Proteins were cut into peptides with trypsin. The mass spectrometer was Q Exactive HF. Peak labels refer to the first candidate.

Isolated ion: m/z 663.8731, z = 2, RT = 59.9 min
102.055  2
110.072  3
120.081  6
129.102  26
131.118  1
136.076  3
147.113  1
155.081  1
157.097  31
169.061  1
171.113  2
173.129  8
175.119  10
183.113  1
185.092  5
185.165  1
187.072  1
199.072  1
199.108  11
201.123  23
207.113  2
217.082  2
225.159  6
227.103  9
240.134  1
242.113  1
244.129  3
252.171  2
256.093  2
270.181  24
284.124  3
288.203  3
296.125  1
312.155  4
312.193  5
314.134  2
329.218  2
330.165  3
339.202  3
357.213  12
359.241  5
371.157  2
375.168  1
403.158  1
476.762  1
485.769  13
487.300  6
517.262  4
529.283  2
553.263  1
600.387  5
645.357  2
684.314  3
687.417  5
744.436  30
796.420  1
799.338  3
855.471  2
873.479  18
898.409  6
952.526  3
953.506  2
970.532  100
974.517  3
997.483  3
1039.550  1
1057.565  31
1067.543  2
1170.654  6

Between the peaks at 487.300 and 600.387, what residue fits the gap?
The difference is 113.087, which corresponds to leucine or isoleucine (L/I), residue mass 113.084.

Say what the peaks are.
175.119 y1, 288.203 y2, 359.241 y3, 487.300 y4, 600.387 y5, 687.417 y6, 744.436 y7, 873.479 y8, 970.532 y9, 485.769 y9++, 1057.565 y10, 529.283 y10++, 1170.654 y11, 157.097 b2, 270.181 b3, 357.213 b4, 1039.550 b11, 855.471 y8-H2O, 952.526 y9-H2O, 953.506 y9-NH3, 476.762 y9-H2O++, 252.171 b3-H2O, 339.202 b4-H2O, 129.102 a2, 329.218 a4, 169.061 EG-H2O internal, 173.129 LS-CO internal, 183.113 LS-H2O internal, 185.092 SP internal, 187.072 EG internal, 199.108 PE-CO internal, 201.123 LS internal, 227.103 PE internal, 284.124 PEG internal, 296.125 SPE-H2O internal, 314.134 SPE internal, 371.157 SPEG internal, 102.055 Imm-E

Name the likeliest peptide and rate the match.
1) GVLSPEGSLQALR: 0.99